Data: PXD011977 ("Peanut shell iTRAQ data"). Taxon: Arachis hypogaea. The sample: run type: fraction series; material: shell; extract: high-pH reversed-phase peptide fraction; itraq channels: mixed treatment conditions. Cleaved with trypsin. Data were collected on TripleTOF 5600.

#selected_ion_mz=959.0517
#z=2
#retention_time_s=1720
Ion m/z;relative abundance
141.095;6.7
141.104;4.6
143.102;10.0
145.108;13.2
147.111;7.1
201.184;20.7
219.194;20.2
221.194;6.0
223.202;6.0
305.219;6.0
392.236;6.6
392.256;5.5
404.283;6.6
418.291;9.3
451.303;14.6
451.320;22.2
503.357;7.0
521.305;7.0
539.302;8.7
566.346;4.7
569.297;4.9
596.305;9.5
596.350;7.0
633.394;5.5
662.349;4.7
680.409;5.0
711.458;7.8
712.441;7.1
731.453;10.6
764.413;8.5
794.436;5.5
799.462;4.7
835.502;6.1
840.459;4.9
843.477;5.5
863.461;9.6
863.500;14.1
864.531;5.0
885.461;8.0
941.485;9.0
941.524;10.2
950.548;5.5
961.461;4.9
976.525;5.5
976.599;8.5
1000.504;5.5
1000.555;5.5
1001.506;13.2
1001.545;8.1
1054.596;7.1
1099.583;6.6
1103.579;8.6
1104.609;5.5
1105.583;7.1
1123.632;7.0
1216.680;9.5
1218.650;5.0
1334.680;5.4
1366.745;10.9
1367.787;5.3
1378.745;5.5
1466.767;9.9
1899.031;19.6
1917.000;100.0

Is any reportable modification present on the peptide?
Yes, report an iTRAQ 8-plex tag on the N-terminus and an iTRAQ 8-plex tag on K12.

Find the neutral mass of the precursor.
With 1.00728 as the proton mass, (m/z − 1.00728) × 2 = 1916.089 Da.

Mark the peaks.
451.320 y1, 521.305 b2-H2O, 539.302 b2, 566.346 y2, 764.413 b5, 794.436 y4, 835.502 a6, 863.500 b6, 941.485 y5, 1054.596 y6, 1123.632 b8, 1334.680 b10-NH3, 1378.745 y10, 1466.767 b11

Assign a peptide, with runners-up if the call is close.
  [+304.2054]-SFGPAVIFNNDK[+304.2054] (0.99)

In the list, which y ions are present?
y1, y2, y4, y5, y6 and y10.

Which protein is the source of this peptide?
Aquaporin (Ahy_B08g094080, A0A444Y824), residues 236 to 247.

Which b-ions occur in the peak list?
b2, b5, b6, b8 and b11.